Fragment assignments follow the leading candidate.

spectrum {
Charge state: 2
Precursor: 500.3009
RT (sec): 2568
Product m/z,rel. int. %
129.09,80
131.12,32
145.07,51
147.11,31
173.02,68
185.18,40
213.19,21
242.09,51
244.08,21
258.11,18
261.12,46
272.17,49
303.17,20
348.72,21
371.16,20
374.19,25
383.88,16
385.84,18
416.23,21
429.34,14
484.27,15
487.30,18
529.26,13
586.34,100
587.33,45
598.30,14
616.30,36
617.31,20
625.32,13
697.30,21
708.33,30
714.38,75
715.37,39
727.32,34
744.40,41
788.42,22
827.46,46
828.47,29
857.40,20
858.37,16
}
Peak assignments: 586.34 = y5; 714.38 = y6; 173.02 = b2; 145.07 = a2; 827.46 = y7; 587.33 = y5 isotope; 715.37 = y6 isotope; 828.47 = y7 isotope; 697.30 = b7; 416.23 = y3; 303.17 = y2; 258.11 = a3; 529.26 = y4
Candidates, best first:
1. TALQGLLQR - 0.99
Molecular formula: C43H78N14O13
Theoretical neutral mass: 998.5873 Da
Backbone bonds with an ion: 6 of 8
Residues the ladder does not order: T1-A2, Q8-R9

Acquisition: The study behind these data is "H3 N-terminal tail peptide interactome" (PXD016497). The sample material stems from Xenopus laevis. The study asks why the histone variant H3.3, and in particular its serine 31, is required for Xenopus gastrulation. Biotinylated H3.3 N-terminal tail peptides (wild type, S31A, phospho-mimic S31D) were used as baits in pull-downs from interphase or mitotic Xenopus egg extracts to identify proteins attracted or repelled by the S31 change. Conditions of this sample: material: egg extract; extract: biotinylated H3.3 N-terminal tail peptide pull-down, streptavidin beads. The peptides result from digestion with trypsin. Instrument: Orbitrap Fusion (fragmentation by HCD). Expect fragment mass errors of up to 0.5 m/z.